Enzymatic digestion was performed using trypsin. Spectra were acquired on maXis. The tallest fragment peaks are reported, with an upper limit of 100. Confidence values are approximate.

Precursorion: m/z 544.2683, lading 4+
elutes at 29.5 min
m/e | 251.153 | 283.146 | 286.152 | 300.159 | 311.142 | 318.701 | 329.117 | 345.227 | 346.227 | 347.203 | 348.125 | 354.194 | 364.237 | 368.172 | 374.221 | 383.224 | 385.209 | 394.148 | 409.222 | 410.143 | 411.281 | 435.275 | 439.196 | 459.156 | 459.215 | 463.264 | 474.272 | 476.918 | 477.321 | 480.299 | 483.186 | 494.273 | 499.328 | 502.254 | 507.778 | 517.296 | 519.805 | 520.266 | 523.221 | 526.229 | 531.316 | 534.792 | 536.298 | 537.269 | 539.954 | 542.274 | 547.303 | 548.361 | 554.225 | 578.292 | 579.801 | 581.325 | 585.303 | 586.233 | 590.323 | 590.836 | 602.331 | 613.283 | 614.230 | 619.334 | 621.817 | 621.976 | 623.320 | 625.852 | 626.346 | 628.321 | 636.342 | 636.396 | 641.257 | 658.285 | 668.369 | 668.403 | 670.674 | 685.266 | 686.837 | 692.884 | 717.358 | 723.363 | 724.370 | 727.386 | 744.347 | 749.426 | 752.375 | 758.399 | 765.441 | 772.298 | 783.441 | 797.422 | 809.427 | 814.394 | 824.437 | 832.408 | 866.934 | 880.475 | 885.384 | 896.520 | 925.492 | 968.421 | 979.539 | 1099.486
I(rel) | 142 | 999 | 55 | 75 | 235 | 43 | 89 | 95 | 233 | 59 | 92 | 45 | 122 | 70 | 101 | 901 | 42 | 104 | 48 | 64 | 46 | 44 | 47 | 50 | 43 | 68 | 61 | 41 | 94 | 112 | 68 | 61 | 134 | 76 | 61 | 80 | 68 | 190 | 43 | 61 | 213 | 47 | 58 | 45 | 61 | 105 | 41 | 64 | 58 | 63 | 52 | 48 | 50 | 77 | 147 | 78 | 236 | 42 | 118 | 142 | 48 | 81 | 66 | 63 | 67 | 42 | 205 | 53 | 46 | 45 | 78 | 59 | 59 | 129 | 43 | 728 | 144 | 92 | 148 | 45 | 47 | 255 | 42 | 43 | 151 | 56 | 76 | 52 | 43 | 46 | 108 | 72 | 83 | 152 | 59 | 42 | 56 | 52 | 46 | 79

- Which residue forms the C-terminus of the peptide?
  K (lysine).

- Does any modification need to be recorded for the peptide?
  No, none to report.

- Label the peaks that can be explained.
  {"y_4": 480.299, "y_5": 636.396, "y_5 2+": 318.701, "y_6": 765.441, "y_6 2+": 383.224, "y_7": 880.475, "y_8": 979.539, "y_10 2+": 590.323, "y_11 2+": 625.852, "y_14 2+": 809.427, "y_14 3+": 539.954, "y_15 2+": 866.934, "y_15 3+": 578.292, "y_16 3+": 621.976, "b_2": 311.142, "y_4-NH3": 463.264, "y_6-H2O 2+": 374.221, "y_10-H2O 2+": 581.325, "a_2": 283.146, "internal MDT": 348.125, "internal FMD": 394.148, "internal HASL": 409.222, "internal TEHA": 439.196, "internal DTEH": 483.186, "internal ERPH": 520.266}

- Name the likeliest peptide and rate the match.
  YFMDTEHASLVDERPHVK (99%)

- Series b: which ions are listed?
  b2.